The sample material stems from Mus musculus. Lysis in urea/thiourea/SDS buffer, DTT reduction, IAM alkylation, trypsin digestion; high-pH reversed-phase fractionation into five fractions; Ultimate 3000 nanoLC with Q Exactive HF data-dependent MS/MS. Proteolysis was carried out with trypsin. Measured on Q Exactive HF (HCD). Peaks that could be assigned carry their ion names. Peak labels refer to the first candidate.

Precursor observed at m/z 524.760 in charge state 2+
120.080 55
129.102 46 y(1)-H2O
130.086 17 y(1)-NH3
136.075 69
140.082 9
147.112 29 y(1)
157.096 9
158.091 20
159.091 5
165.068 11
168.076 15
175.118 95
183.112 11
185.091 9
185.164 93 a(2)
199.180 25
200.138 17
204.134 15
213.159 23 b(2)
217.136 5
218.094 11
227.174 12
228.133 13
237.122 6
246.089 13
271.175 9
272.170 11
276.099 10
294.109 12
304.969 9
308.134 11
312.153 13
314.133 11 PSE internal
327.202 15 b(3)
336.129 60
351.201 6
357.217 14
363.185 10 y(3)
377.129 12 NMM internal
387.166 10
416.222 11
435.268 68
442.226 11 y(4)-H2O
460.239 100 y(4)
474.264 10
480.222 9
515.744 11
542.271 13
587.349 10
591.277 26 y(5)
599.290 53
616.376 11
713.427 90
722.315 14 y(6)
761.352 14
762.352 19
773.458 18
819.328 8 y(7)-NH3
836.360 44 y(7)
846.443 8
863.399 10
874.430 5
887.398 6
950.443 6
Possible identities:
- VLNMMPSEK - almost certain
Modifications: none | Elemental formula: C44H77N11O14S2 | Explained intensity: 32% | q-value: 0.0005 | From protein: Tudor-interacting repair regulator protein (Nudt16l1, Q8VHN8) | Residues: 179-187 | Species: Mus musculus